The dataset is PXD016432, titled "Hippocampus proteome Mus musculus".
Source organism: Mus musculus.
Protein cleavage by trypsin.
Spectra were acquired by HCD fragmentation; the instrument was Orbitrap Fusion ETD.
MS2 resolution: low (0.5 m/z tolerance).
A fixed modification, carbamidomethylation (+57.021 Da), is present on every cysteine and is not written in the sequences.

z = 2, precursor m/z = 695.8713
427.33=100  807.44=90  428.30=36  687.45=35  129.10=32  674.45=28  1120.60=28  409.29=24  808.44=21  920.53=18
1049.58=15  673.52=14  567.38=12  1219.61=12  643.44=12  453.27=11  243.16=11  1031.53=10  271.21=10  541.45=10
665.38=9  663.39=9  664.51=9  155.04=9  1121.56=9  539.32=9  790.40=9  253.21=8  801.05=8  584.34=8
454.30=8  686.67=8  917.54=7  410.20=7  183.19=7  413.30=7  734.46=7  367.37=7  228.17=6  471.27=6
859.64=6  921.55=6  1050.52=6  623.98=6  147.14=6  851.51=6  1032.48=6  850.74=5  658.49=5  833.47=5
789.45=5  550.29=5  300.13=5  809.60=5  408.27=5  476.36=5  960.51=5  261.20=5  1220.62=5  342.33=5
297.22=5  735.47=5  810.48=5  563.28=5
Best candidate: (carb)-KVAEIPFNSTNK [90%]
PTMs: carbamylation on the N-terminus
Molecular formula: C61H99N17O20
Monoisotopic mass: 1389.7252 Da
Precursor mass error: +2.0 ppm
Explained intensity: 45%
Bonds covered: 8 of 11
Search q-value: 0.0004
Order not shown by the fragments: P6-F7, N8-T10
Marked peaks: {"y_1": 147.14, "y_2": 261.20, "y_5": 563.28, "y_7": 807.44, "y_8": 920.53, "y_9": 1049.58, "y_10": 1120.60, "y_11": 1219.61, "b_2": 271.21, "b_3": 342.33, "b_4": 471.27, "b_5": 584.34, "y_1-H2O": 129.10, "y_7-H2O": 789.45, "y_7-NH3": 790.40, "y_9-H2O": 1031.53, "b_2-H2O": 253.21, "b_4-H2O": 453.27, "b_5-NH3": 567.38, "b_6-H2O": 663.39, "y_2-H2O or a_2": 243.16, "y_7 iso1": 808.44, "y_8 iso1": 921.55, "y_9 iso1": 1050.52, "y_10 iso1": 1121.56, "y_11 iso1": 1220.62}